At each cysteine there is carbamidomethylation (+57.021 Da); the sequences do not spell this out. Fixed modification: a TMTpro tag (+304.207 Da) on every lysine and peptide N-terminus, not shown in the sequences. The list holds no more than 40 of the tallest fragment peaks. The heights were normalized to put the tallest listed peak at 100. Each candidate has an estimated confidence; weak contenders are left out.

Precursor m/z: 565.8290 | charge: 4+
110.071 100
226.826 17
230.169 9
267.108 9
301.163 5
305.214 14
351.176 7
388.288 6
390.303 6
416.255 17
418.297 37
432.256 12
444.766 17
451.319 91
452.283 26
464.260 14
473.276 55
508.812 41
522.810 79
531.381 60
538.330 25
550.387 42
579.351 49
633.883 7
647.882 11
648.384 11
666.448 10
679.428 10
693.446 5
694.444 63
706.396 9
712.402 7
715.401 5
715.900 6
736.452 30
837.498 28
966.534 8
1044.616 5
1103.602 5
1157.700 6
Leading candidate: LLYHGGVIHETGEVK - 0.99
Modifications: only the fixed ones | Mass error: -0.2 ppm | Species: Bdellovibrio bacteriovorus
Peak labels:
ion	m/z
immonium H	110.071
y1	451.319
b7^2	522.810
b3	694.444
b2	531.381
b6^2	473.276
b8^2	579.351
y2	550.387
b1	418.297
y4	736.452
y5	837.498
b5^2	444.766
b4^2	416.255
tag ion	305.214
b9^3	432.256
b9^2 13C	648.384
b9^2	647.882
y3	679.428
a3	666.448
y11-H2O^2	706.396
int. HE	267.108
y6	966.534
b10^2	712.402
int. HGGV	351.176
a1	390.303
y11^2 13C	715.900
b8	1157.700
b7	1044.616
y7	1103.602
y11^2	715.401

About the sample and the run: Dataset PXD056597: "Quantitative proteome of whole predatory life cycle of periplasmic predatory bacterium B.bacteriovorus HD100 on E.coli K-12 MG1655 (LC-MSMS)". This one is from Bdellovibrio bacteriovorus HD100. Conditions of this sample: strain: HD100 and K-12 MG1655; material: cell pellet; genotype: wild type; medium: Ca/HEPES buffer. Protein cleavage by trypsin. Measured on Orbitrap Fusion Lumos.